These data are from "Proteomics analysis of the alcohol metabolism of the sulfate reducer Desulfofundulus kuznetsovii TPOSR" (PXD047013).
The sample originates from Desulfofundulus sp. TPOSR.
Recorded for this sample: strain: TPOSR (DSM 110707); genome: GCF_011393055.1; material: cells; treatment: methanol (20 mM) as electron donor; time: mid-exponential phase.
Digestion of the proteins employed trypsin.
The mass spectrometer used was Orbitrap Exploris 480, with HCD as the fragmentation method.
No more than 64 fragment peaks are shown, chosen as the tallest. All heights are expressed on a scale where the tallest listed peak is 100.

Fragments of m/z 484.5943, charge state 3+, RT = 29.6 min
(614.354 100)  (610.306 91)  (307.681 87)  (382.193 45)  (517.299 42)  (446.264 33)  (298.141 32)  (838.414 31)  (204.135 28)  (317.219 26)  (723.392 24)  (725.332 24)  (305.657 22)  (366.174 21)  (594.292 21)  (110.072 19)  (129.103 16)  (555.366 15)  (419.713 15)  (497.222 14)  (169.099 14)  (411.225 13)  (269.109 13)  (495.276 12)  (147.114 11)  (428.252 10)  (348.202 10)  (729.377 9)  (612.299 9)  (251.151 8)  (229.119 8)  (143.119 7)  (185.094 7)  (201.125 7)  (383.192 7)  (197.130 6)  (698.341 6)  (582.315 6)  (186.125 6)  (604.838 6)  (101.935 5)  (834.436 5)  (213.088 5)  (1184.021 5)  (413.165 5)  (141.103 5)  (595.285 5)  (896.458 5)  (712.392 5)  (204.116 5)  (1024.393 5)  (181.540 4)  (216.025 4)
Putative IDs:
- IMHIDIDPAEIGK [0.99]
Mods: none | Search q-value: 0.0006 | Protein: Acetolactate synthase (SAMN02745219_01104, A0A1M6E5E3) | Protein positions: 296-308 | Precursor neutral mass: 1450.761 Da | Stretches of unproven order: I1-H3
Interpreted peaks:
(614.354 100)[y6]  (610.306 91)[b5]  (307.681 87)[y6(2+)]  (382.193 45)[b3]  (517.299 42)[y5]  (446.264 33)[y4]  (298.141 32)[internal PAE]  (838.414 31)[b7]  (204.135 28)[y2]  (317.219 26)[y3]  (723.392 24)[b6]  (725.332 24)[unknown]  (305.657 22)[b5(2+)]  (366.174 21)[unknown]  (594.292 21)[unknown]  (110.072 19)[H immonium]  (129.103 16)[y1-18]  (555.366 15)[unknown]  (419.713 15)[b7(2+)]  (497.222 14)[internal MHID]  (169.099 14)[internal PA]  (411.225 13)[internal PAEI]  (269.109 13)[internal MH]  (495.276 12)[b4]  (147.114 11)[y1]  (428.252 10)[y4-18]  (348.202 10)[unknown]  (729.377 9)[y7]  (612.299 9)[unknown]  (251.151 8)[internal HI]  (229.119 8)[internal ID]  (143.119 7)[unknown]  (185.094 7)[internal DP-28]  (201.125 7)[internal ID-28]  (383.192 7)[unknown]  (197.130 6)[unknown]  (698.341 6)[unknown]  (582.315 6)[unknown]  (186.125 6)[y2-18]  (604.838 6)[unknown]  (101.935 5)[unknown]  (834.436 5)[unknown]  (213.088 5)[internal DP]  (1184.021 5)[unknown]  (413.165 5)[unknown]  (141.103 5)[internal PA-28]  (595.285 5)[unknown]  (896.458 5)[unknown]  (712.392 5)[unknown]  (204.116 5)[unknown]  (1024.393 5)[unknown]  (181.540 4)[unknown]  (216.025 4)[unknown]